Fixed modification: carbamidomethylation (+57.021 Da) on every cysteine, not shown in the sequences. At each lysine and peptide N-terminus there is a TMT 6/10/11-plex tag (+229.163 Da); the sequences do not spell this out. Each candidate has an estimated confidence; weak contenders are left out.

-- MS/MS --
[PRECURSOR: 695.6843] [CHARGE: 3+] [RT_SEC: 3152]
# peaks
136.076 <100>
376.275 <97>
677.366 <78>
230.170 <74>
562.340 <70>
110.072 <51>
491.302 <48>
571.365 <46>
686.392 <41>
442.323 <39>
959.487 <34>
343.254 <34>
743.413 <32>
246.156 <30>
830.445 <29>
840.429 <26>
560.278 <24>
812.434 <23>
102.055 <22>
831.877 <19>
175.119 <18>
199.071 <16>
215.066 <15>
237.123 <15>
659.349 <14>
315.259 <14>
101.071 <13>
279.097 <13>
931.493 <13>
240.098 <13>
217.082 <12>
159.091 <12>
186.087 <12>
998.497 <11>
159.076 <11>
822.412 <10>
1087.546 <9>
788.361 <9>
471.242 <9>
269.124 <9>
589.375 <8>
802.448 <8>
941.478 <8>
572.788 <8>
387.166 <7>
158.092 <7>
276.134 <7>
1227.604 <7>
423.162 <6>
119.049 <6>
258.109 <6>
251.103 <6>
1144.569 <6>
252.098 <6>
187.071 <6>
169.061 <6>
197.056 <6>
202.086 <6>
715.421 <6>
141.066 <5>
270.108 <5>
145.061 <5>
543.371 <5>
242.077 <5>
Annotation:
376.28: y1 +K
491.30: y2 +D
246.16: y2++
562.34: y3 +A
677.37: y4 +D
840.43: y5 +Y
941.48: y6 +T
471.24: y6++
998.50: y7 +G
343.25: b1 +I
442.32: b2 +V
571.37: b3 +E
686.39: b4 +N[Deamidated]
743.41: b5 +G
830.45: b6 +S
959.49: b7 +E
1087.55: b8 +Q
1144.57: b9 +G
659.35: y4-H2O
822.41: y5-H2O
812.43: b6-H2O
1227.60: b10-H2O
315.26: a1
543.37: a3
715.42: a5
802.45: a6
931.49: a7
141.07: int GT-H2O
145.06: int GS
158.09: int QG-CO
159.08: int GT
186.09: int QG
187.07: int DA
199.07: int SE-H2O
217.08: int SE
240.10: int EQ-H2O
251.10: int YD-CO
258.11: int EQ
279.10: int YD
101.07: Q immonium
102.06: E immonium
136.08: Y immonium
230.17: cleaved tag
Interpretation: IVEN[Deamidated]GSEQGTYDADK
Probability correct: 99%
Mods: deamidation on N4
Precursor error: -0.2 ppm
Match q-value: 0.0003
Taxon: Mus musculus
Measured neutral mass: 2084.031 Da
Order not fixed by the main ion series: none

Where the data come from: Organism of origin: Mus musculus. Experimental condition: material: CD4+ T cell blasts; extract: streptavidin affinity purification; mixed: p110δ-AviTag vs control pull-down, unstimulated vs TCR-stimulated. The proteins underwent trypsin digestion. The instrument in this experiment was Q Exactive Plus; ions were fragmented by HCD.